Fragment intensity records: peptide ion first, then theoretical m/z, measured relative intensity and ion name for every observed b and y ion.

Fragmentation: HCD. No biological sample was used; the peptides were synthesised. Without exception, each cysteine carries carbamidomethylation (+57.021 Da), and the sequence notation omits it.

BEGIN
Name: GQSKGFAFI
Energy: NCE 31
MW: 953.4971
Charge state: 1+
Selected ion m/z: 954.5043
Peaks
186.087/750 = b2;
273.119/450 = b3;
279.170/150 = y2;
401.214/230 = b4;
458.236/770 = b5;
605.304/1000 = b6;
676.341/960 = b7;
682.392/520 = y6;
769.424/560 = y7;
823.410/680 = b8
END

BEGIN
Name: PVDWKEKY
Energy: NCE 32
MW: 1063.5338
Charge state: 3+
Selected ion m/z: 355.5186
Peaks
182.081/310 = y1;
197.128/340 = b2;
310.176/380 = y2;
312.155/1000 = b3;
377.200/100 = y5^2+;
434.714/40 = y6^2+;
439.219/190 = y3;
498.235/30 = b4;
567.314/320 = y4;
753.393/80 = y5;
868.420/80 = y6
END

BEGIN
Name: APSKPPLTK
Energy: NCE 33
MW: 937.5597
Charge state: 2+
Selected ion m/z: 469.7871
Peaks
147.113/160 = y1;
169.097/130 = b2;
248.160/140 = y2;
256.129/40 = b3;
278.179/10 = y5^2+;
289.668/10 = b6^2+;
342.226/10 = y6^2+;
361.245/20 = y3;
384.224/30 = b4;
385.742/30 = y7^2+;
434.269/500 = y8^2+;
458.297/120 = y4;
481.277/20 = b5;
555.350/1000 = y5;
683.445/110 = y6;
691.414/40 = b7;
770.477/340 = y7;
792.461/20 = b8;
867.530/70 = y8
END

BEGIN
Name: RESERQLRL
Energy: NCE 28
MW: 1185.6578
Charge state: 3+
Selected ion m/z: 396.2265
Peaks
132.102/289 = y1;
286.151/344 = b2;
288.203/500 = y2;
329.667/745 = b5^2+;
343.227/911 = y5^2+;
373.183/611 = b3;
393.696/645 = b6^2+;
401.287/622 = y3;
450.238/667 = b7^2+;
451.264/678 = y7^2+;
502.226/811 = b4;
515.786/1000 = y8^2+;
529.346/711 = y4
END

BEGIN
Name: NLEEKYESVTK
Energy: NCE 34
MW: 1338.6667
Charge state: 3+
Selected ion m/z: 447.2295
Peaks
147.113/1000 = y1;
217.634/22 = y4^2+;
228.134/124 = b2;
248.160/787 = y2;
347.229/135 = y3;
427.735/180 = y7^2+;
434.261/540 = y4;
492.256/101 = y8^2+;
556.777/34 = y9^2+;
563.304/371 = y5;
597.288/112 = b10^2+;
613.319/90 = y10^2+;
726.367/528 = y6;
854.462/90 = y7;
983.504/34 = y8
END

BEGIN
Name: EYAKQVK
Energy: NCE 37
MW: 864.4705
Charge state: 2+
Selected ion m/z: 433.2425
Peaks
147.113/1000 = y1;
246.181/350 = y2;
287.190/150 = y5^2+;
293.113/130 = b2;
368.721/120 = y6^2+;
374.240/470 = y3;
502.335/490 = y4;
573.372/750 = y5;
620.304/40 = b5;
736.435/40 = y6
END

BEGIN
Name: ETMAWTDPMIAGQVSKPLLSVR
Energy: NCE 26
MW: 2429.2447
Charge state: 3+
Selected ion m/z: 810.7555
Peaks
175.119/30 = y1;
231.098/100 = b2;
361.219/20 = y3;
362.138/150 = b3;
433.175/150 = b4;
592.362/30 = y11^2+;
619.254/60 = b5;
627.880/70 = y12^2+;
684.440/110 = y6;
720.302/10 = b6;
749.942/30 = y14^2+;
798.469/790 = y15^2+;
812.535/10 = y7;
835.329/20 = b7;
855.982/400 = y16^2+;
899.567/70 = y8;
906.506/1000 = y17^2+;
978.982/20 = b18^2+;
998.636/40 = y9;
999.546/800 = y18^2+;
1035.064/370 = y19^2+;
1100.584/120 = y20^2+;
1126.694/20 = y10;
1183.716/80 = y11;
1254.753/100 = y12;
1367.837/10 = y13;
1595.930/10 = y15
END

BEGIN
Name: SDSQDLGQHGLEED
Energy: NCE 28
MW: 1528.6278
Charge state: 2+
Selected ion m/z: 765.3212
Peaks
134.045/197 = y1;
203.066/410 = b2;
263.087/279 = y2;
290.098/115 = b3;
392.130/148 = y3;
418.157/98 = b4;
533.184/295 = b5;
569.760/66 = b11^2+;
620.776/82 = y11^2+;
634.281/180 = b12^2+;
646.268/279 = b6;
664.292/164 = y12^2+;
698.802/180 = b13^2+;
699.294/328 = y6;
884.374/1000 = y8;
968.407/66 = b9;
997.458/443 = y9;
1025.428/115 = b10;
1112.485/738 = y10;
1138.512/410 = b11;
1240.544/66 = y11;
1267.555/410 = b12;
1327.576/115 = y12
END

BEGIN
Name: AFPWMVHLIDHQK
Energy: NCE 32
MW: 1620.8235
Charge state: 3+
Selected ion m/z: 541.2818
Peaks
147.113/247 = y1;
219.113/260 = b2;
275.171/104 = y2;
377.216/39 = y6^2+;
412.230/377 = y3;
445.746/130 = y7^2+;
495.280/78 = y8^2+;
527.257/182 = y4;
560.800/286 = y9^2+;
640.341/260 = y5;
653.840/571 = y10^2+;
702.366/1000 = y11^2+;
753.425/221 = y6;
890.484/299 = y7;
989.553/143 = y8;
1120.593/169 = y9
END

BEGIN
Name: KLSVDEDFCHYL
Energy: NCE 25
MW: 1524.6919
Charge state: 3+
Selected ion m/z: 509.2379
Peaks
132.102/300 = y1;
242.186/140 = b2;
272.160/50 = b5^2+;
295.165/180 = y2;
296.631/60 = y4^2+;
329.218/120 = b3;
336.682/80 = b6^2+;
370.165/570 = y5^2+;
394.195/80 = b7^2+;
427.679/110 = y6^2+;
428.287/340 = b4;
432.224/250 = y3;
492.200/30 = y7^2+;
543.314/680 = b5;
549.714/30 = y8^2+;
592.255/1000 = y4;
616.274/150 = b10^2+;
672.356/360 = b6;
697.806/220 = b11^2+;
739.323/610 = y5;
787.383/930 = b7;
854.350/280 = y6;
934.452/60 = b8
END

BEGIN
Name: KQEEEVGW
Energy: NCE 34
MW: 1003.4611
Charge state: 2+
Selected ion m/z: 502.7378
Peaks
205.097/766 = y1;
257.161/74 = b2;
262.119/1000 = y2;
361.187/37 = y3;
386.203/74 = b3;
515.246/74 = b4;
644.289/271 = b5;
743.357/222 = b6;
800.378/173 = b7
END

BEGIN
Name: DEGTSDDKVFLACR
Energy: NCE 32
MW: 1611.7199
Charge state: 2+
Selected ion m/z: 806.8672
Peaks
175.119/140 = y1;
245.077/330 = b2;
302.098/250 = b3;
335.150/140 = y2;
403.146/120 = b4;
406.187/400 = y3;
447.255/50 = y7^2+;
490.178/30 = b5;
504.768/70 = y8^2+;
519.271/310 = y4;
562.282/40 = y9^2+;
605.205/40 = b6;
605.798/180 = y10^2+;
656.322/170 = y11^2+;
666.339/1000 = y5;
684.832/530 = y12^2+;
720.232/50 = b7;
749.354/290 = y13^2+;
765.408/730 = y6;
848.327/50 = b8;
893.503/380 = y7;
947.395/130 = b9;
1008.530/350 = y8;
1094.464/50 = b10;
1123.556/290 = y9;
1207.548/40 = b11;
1210.589/450 = y10;
1278.585/10 = b12;
1311.636/70 = y11;
1368.658/150 = y12
END

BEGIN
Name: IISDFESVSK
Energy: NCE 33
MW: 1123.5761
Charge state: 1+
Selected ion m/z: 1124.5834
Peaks
147.113/120 = y1;
227.175/500 = b2;
234.145/690 = y2;
314.207/150 = b3;
333.213/240 = y3;
420.245/1000 = y4;
429.234/460 = b4;
549.288/390 = y5;
576.303/170 = b5;
696.356/440 = y6;
705.345/130 = b6;
792.377/100 = b7;
811.383/130 = y7;
891.446/30 = b8;
898.415/340 = y8;
1011.499/60 = y9
END